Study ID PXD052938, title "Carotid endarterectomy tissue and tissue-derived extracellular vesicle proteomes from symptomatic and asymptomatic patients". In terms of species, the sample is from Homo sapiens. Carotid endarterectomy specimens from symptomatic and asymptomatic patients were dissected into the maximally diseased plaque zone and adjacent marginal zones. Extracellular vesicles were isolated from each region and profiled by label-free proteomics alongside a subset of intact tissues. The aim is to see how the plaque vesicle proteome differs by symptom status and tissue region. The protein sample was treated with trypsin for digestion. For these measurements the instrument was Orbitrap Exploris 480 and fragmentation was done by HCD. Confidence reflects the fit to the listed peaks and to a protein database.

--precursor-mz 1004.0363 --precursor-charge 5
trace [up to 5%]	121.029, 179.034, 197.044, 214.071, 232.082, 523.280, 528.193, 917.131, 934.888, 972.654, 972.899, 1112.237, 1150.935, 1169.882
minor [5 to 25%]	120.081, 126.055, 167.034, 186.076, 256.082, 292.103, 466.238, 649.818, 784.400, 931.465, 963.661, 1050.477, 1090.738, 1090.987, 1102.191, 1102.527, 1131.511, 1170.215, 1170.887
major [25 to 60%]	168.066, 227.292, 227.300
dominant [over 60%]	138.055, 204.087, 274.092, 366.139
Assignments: no ion series assigned
Best match: no confident match
Measured neutral mass: 5015.145 Da